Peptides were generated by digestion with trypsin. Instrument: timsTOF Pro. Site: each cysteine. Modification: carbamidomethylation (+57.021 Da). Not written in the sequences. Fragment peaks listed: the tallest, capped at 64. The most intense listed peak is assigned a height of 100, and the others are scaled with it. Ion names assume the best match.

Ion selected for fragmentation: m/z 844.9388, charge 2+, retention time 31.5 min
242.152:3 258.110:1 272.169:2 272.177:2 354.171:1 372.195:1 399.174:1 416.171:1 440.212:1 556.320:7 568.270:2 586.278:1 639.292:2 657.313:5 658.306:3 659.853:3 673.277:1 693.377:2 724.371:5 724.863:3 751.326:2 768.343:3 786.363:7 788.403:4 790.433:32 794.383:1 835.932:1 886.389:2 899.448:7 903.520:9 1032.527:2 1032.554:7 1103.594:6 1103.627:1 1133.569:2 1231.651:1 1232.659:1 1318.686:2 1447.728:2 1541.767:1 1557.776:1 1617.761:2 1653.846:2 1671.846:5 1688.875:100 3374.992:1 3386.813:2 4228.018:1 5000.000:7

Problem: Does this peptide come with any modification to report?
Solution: Modifications to report: none.

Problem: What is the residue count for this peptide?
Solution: Peptide length = 15 residues.

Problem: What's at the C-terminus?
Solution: Arginine, i.e. R.

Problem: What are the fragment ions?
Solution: 1688.88 [prec], 790.43 [y7], 903.52 [y8], 786.36 [b7], 1032.55 [y9], 899.45 [b8], 556.32 [y5], 1103.59 [y10], 657.31 [b6], 724.37 [y13^2+], 788.40 [y14^2+], 768.34 [b7-H2O], 659.85 [y12^2+], 242.15 [b2], 1447.73 [y13], 568.27 [b5-H2O], 1133.57 [b10], 693.38 [y6], 1318.69 [y12], 272.17 [y2], 835.93 [prec-H2O^2+], 586.28 [b5], 1557.78 [y14-H2O], 258.11 [QE internal], 354.17 [b3-NH3], 440.21 [b4-H2O], 1232.66 [y11 isotope], 1231.65 [y11]

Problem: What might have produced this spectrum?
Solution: IQESQAELPHGNIPR
How sure: 0.99

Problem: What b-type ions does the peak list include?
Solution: b2, b5, b6, b7, b8 and b10.

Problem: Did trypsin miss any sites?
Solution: No missed cleavages.

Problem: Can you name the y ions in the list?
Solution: y2, y5, y6, y7, y8, y9, y10, y11, y12, y13 and y14.